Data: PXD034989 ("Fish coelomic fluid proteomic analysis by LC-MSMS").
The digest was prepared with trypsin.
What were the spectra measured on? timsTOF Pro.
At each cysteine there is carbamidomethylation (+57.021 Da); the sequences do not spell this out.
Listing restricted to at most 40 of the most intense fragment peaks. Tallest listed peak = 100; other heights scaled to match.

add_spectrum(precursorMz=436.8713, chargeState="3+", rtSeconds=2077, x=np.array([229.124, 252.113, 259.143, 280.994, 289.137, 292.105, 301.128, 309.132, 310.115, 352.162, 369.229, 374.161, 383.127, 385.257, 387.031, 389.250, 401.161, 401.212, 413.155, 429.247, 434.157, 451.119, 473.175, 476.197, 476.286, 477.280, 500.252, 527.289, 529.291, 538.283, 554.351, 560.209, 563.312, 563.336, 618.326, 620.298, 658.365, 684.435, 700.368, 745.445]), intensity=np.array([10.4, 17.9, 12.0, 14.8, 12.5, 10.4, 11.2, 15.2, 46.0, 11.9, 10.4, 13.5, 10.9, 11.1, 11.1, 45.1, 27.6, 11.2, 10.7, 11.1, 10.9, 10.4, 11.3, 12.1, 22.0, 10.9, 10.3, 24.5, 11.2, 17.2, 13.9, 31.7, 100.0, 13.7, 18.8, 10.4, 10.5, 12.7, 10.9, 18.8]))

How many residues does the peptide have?
A total of 11 residues.

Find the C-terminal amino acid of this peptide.
That is arginine (R).

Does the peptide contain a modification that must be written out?
None.

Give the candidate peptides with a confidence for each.
1. DGHYSWSSTLR, firm, 99%

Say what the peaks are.
389.250 = y3 | 476.286 = y4 | 563.312 = y5 | 500.252 = y8++ | 310.115 = b3 | 473.175 = b4 | 560.209 = b5 | 292.105 = b3-H2O

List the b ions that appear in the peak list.
b3, b4 and b5.

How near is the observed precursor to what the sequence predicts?
Since the calculated m/z is 436.8704, the error works out to +2.0 ppm.